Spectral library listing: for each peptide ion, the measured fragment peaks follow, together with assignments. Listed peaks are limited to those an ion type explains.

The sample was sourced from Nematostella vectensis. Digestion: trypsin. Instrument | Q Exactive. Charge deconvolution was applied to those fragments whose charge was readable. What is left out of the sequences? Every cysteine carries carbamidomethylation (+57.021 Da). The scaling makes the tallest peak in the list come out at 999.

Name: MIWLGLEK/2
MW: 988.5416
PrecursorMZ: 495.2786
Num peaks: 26
84.045 28 imm. E-H2O
84.081 75 imm. K-NH3
86.097 470 imm. L/I
104.053 304 imm. M
129.102 107 y1-H2O
130.086 35 y1-NH3
143.118 85 internal LG-CO
147.113 75 y1
159.092 182 imm. W
171.113 17 internal LG
217.137 999 a2
245.132 128 b2
258.144 38 y2-H2O
272.176 64 internal IW-CO
276.155 69 y2
300.170 42 internal IW
357.191 66 internal WLG
389.238 28 y3
413.240 12 internal LGLE
431.209 34 b3
446.261 231 y4
470.275 12 internal IWLG
559.345 178 y5
728.398 61 y6-NH3
745.424 465 y6
858.499 35 y7
Certainty: very high, 99%